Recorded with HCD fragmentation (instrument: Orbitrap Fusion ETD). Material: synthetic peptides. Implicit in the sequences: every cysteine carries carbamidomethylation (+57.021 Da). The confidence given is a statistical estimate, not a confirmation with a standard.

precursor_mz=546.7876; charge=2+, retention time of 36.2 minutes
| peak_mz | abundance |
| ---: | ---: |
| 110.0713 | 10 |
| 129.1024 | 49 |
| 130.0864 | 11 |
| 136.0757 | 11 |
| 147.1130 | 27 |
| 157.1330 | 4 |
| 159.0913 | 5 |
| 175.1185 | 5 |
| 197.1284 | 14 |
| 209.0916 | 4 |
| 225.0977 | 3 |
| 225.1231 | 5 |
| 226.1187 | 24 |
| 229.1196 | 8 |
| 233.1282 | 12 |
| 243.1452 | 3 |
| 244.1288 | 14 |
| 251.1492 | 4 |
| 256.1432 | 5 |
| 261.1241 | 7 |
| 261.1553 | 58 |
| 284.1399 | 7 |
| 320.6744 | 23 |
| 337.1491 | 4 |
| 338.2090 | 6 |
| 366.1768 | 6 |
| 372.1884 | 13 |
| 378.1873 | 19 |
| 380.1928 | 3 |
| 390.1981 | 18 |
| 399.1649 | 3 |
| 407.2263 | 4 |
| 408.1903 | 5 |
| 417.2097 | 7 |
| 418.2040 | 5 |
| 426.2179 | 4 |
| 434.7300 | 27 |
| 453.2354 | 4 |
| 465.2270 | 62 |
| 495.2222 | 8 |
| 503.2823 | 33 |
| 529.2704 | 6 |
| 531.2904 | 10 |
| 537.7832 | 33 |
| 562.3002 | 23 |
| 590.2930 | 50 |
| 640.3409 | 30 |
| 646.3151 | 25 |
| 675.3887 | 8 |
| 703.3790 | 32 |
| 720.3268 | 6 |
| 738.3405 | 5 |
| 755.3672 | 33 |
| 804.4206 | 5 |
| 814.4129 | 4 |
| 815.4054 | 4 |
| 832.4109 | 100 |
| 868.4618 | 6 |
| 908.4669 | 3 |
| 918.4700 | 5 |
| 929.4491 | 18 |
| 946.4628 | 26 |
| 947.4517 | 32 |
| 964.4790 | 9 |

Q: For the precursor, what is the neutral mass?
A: From (m/z − 1.00728) × 2 we get 1091.561 Da.

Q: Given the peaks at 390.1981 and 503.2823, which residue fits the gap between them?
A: A difference of 113.0842 is observed; it matches leucine or isoleucine (L/I), residue mass 113.0841.

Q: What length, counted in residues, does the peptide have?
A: 9 residues in total.

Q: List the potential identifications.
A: (pyro)-QLLDHLENK
Estimated probability: 99%

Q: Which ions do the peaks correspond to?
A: {"imm. H": 110.07, "y1-18": 129.10, "y1-17": 130.09, "y1": 147.11, "a2": 197.13, "b2": 225.12, "int(LD)": 229.12, "y2-18": 243.15, "y2-17": 244.13, "int(HL)": 251.15, "y2": 261.16, "y5^2+": 320.67, "b3": 338.21, "int(LDH)": 366.18, "y3-18": 372.19, "y6^2+": 378.19, "int(HLE)": 380.19, "y3": 390.20, "y7-17^2+": 426.22, "y7^2+": 434.73, "b4": 453.24, "int(DHLE)": 495.22, "y4": 503.28, "precursor-18^2+": 537.78, "a5": 562.30, "b5": 590.29, "y5": 640.34, "a6": 675.39, "b6": 703.38, "y6-17": 738.34, "y6": 755.37, "b7-18": 814.41, "b7-18 isotope": 815.41, "a8": 918.47, "b8": 946.46}

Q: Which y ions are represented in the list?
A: y1, y2, y3, y4, y5, y6 and y7.